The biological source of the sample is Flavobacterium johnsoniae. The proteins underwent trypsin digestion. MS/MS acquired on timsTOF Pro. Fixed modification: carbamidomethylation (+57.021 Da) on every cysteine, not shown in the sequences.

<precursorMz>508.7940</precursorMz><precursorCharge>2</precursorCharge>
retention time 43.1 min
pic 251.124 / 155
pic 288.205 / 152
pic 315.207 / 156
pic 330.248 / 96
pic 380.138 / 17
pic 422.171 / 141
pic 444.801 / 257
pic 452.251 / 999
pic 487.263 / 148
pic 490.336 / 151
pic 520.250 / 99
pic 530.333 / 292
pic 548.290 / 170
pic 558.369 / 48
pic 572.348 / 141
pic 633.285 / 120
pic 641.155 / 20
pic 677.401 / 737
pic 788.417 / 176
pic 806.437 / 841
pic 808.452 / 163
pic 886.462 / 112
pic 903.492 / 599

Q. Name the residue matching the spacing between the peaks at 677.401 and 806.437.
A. The spacing comes out at 129.036. That corresponds to glutamate (E), residue mass 129.043.

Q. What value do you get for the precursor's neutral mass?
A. Neutral mass = 2 × (m/z − 1.00728) = 1015.573 Da.

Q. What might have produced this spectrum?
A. LPEFIELR, near certain

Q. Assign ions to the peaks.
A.
mz,ion
288.205,y2
452.251,y7^2
487.263,b4
530.333,y4
677.401,y5
806.437,y6
886.462,y7-17
903.492,y7

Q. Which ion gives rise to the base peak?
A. m/z 452.251: y7^2, the last 7 residues (PEFIELR), charge 2+.

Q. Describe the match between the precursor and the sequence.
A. Calculation gives m/z 508.7924, hence an error of +3.2 ppm.